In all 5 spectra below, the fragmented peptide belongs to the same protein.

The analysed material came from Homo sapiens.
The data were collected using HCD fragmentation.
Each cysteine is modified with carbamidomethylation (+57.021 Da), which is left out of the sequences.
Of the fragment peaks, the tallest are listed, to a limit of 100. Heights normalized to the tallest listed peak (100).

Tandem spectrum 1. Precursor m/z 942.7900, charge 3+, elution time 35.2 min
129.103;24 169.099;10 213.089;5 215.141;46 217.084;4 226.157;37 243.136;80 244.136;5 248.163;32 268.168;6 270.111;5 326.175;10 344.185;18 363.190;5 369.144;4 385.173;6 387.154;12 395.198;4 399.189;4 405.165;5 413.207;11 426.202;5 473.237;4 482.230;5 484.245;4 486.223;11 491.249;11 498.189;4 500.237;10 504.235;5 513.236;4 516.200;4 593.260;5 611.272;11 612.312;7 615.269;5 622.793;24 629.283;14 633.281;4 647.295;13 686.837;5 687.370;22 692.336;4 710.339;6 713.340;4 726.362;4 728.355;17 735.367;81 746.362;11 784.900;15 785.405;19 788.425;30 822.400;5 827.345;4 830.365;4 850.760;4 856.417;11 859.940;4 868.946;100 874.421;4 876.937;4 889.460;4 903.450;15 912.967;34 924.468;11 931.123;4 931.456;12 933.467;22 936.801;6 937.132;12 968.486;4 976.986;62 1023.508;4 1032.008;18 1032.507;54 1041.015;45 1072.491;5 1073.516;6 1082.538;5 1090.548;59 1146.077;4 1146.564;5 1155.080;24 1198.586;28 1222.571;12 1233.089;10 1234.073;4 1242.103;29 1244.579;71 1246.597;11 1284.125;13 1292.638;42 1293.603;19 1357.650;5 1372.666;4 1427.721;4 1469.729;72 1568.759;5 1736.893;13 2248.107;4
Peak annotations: 868.946 y16++, 735.367 y13++, 243.136 b2, 1469.729 y13, 1244.579 y11, 976.986 y18++, 1090.548 y20++, 1032.507 y19-NH3++, 215.141 a2, 1041.015 y19++, 1292.638 y24++, 226.157 PK internal, 248.163 y2, 788.425 y7, 1242.103 y23++, 1198.586 y22++, 1155.080 y21++, 622.793 y11++, 129.103 y1-H2O, 687.370 y6, 933.467 y17++, 785.405 y14++ M+1, 1032.008 y19-H2O++, 344.185 b3, 728.355 b7-H2O, 903.450 y8, 784.900 y14++, 629.283 b6-H2O, 1736.893 y16, 1284.125 y24-NH3++, 647.295 b6, 937.132 prec-NH3+++, 746.362 b7, 413.207 b4-H2O, 856.417 b8-H2O, 924.468 y17-H2O++, 491.249 y4, 169.099 PA internal, 500.237 b5-H2O, 1233.089 y23-H2O++, 326.175 b3-H2O, 268.168 PAV internal, 936.801 prec-H2O+++, 385.173 SEPA internal, 1357.650 b13, 363.190 y3, 686.837 y12++, 405.165 ETSS internal, 1146.564 y21-NH3++, 1072.491 b10-H2O, 1146.077 y21-H2O++, 874.421 b8, 859.940 y16-H2O++, 1372.666 y12, 217.084 SE internal, 726.362 y13-H2O++, 473.237 y4-H2O
Possible peptides:
#1 LETSSEVQSEPAVPKPEDDTPVQDTK (90%)

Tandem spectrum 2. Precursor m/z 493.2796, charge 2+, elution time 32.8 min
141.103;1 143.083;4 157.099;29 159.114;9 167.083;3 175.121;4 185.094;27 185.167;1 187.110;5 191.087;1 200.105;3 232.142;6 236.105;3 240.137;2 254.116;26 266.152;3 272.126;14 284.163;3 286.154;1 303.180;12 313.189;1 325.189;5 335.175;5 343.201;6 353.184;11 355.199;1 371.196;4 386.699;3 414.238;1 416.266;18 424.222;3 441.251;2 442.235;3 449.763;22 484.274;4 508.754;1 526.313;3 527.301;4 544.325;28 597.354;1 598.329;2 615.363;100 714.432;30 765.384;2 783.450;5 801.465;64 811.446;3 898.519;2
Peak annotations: 615.363 y6, 801.465 y8, 714.432 y7, 157.099 a2, 544.325 y5, 185.094 b2, 254.116 b3-H2O, 449.763 y9++, 416.266 y4, 272.126 b3, 303.180 y3, 353.184 b4-H2O, 159.114 SV-CO internal, 232.142 y2, 343.201 a4, 187.110 SV internal, 783.450 y8-H2O, 371.196 b4, 484.274 prec-H2O++, 527.301 y5-NH3, 175.121 y1, 266.152 PSV-H2O internal, 200.105 AQ internal, 284.163 PSV internal, 442.235 b5, 167.083 b2-H2O, 424.222 b5-H2O, 898.519 y9, 441.251 y9-NH3++, 414.238 a5, 313.189 AQL internal, 286.154 y3-NH3, 355.199 PSVA internal
Possible peptides:
#1 SPSVAQLAGR (99%)

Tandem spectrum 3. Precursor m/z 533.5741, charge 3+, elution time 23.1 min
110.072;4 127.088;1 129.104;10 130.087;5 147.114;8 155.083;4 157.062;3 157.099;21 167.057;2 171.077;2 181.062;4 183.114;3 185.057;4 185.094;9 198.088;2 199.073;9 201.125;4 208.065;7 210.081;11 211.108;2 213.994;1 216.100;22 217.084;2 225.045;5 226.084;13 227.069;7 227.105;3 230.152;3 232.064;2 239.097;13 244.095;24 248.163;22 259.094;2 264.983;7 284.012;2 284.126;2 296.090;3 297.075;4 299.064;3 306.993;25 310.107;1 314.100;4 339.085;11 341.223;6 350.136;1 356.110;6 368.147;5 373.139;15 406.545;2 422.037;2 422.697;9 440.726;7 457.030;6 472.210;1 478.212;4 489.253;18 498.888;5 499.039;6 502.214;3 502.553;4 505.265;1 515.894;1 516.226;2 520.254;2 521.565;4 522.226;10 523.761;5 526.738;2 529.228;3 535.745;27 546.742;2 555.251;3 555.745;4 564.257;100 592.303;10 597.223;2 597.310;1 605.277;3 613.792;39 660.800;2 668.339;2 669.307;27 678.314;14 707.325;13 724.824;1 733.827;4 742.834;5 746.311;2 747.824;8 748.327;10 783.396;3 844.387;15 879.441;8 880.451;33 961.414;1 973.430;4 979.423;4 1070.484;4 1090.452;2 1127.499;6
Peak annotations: 564.257 y10++, 613.792 y11++, 669.307 y12-H2O++, 535.745 y9++, 244.095 b2, 248.163 y2, 216.100 a2, 157.099 VG internal, 373.139 b3, 844.387 y7, 678.314 y12++, 707.325 y6, 226.084 b2-H2O, 129.104 y1-H2O, 592.303 y5, 422.697 y7++, 147.114 y1, 227.069 b2-NH3, 1127.499 y10, 356.110 b3-NH3, 130.087 y1-NH3, 742.834 y13++, 110.072 imm H, 1070.484 y9, 733.827 y13-H2O++, 155.083 GP internal, 973.430 y8, 555.745 y10-NH3++, 478.212 y8-H2O++, 230.152 y2-H2O, 555.251 y10-H2O++, 529.228 b5, 605.277 y11-NH3++, 227.105 PE internal, 284.126 GPE internal, 259.094 EE internal, 526.738 y9-H2O++, 505.265 y4, 127.088 GP-CO internal, 472.210 b4
Possible peptides:
#1 NEEVGPEHDSQETK (99%)

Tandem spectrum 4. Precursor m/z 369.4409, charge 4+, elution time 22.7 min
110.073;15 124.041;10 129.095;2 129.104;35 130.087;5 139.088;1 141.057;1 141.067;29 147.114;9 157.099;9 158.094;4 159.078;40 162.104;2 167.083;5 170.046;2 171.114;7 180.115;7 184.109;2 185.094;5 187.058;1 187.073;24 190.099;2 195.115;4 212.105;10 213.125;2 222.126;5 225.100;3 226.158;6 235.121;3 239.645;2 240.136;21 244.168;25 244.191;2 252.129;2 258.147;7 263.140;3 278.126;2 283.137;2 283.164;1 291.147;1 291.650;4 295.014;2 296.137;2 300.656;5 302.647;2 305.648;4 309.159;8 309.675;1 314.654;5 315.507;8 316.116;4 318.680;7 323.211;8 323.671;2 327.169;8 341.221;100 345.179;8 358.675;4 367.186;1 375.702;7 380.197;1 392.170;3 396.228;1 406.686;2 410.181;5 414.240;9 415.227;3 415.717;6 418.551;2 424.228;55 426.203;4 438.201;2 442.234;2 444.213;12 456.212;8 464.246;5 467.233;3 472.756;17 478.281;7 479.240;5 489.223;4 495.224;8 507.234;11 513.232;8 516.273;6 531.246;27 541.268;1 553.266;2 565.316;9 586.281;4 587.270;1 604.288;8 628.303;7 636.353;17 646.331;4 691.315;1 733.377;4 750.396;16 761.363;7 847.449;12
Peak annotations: 341.221 y3, 424.228 y8++, 159.078 a2, 129.104 y1-H2O, 531.246 b5, 244.168 y2, 187.073 b2, 240.136 EK-H2O internal, 472.756 y9++, 636.353 y6, 750.396 y7, 110.073 imm H, 444.213 b4, 847.449 y8, 507.234 PNASH internal, 212.105 PN internal, 565.316 y5, 157.099 SP-CO internal, 147.114 y1, 604.288 PPNASH internal, 323.211 y3-H2O, 513.232 b5-H2O, 315.507 y9+++, 345.179 EKS internal, 309.159 PPN internal, 327.169 EKS-H2O internal, 318.680 y6++, 628.303 b6, 375.702 y7++, 478.281 y4, 258.147 EK internal, 171.114 y3++, 516.273 y10++, 226.158 y2-H2O, 415.717 y8-NH3++, 185.094 SP internal, 464.246 y9-NH3++, 314.654 b6++, 130.087 y1-NH3, 167.083 SP-H2O internal, 410.181 NASH internal, 733.377 y7-NH3, 316.116 b3, 426.203 b4-H2O, 305.648 b6-H2O++, 195.115 PP internal, 467.233 PPNAS internal, 415.227 y8-H2O++, 235.121 HP internal, 225.100 SH internal, 296.137 ASH internal, 278.126 ASH-H2O internal, 184.109 PN-CO internal, 239.645 y4++, 442.234 EKSP internal, 367.186 y7-NH3++, 380.197 PPNA internal, 283.164 y5++, 309.675 y6-H2O++
Possible peptides:
#1 GEEKSPPNASHPPK (99%)

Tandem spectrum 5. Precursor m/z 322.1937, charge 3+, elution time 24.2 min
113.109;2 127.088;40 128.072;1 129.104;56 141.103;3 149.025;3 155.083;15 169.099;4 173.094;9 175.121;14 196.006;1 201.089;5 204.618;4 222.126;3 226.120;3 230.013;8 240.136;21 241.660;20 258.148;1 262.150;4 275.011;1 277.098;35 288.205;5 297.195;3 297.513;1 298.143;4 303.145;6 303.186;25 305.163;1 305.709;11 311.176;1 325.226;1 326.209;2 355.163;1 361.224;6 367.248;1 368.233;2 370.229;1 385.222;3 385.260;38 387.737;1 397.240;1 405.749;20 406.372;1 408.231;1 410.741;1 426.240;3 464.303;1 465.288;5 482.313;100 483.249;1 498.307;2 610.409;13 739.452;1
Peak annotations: 482.313 y4, 127.088 a2, 385.260 y3, 303.186 y8+++, 240.136 EK-H2O internal, 241.660 y4++, 405.749 y7++, 155.083 b2, 175.121 y1, 610.409 y5, 305.709 y5++, 173.094 AE-CO internal, 361.224 y6-H2O++, 201.089 AE internal, 288.205 y2, 465.288 y4-NH3, 169.099 PA internal, 298.143 PAE internal, 426.240 PAEK internal, 141.103 PA-CO internal, 226.120 b3, 297.195 y5-NH3++, 368.233 y3-NH3, 739.452 y6, 464.303 y4-H2O, 258.148 EK internal, 355.163 b4, 397.240 y7-NH3++, 367.248 y3-H2O, 370.229 y6++
Possible peptides:
#1 GPAEKPPLR (99%)

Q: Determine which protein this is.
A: CapZ-interacting protein (RCSD1, Q6JBY9).

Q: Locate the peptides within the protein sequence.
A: SPSVAQLAGR (17-26), GEEKSPPNASHPPK (64-77), GPAEKPPLR (232-240), NEEVGPEHDSQETK (324-337), LETSSEVQSEPAVPKPEDDTPVQDTK (390-415).

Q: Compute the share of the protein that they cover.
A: They cover 18% of the protein, 73 of its 416 residues.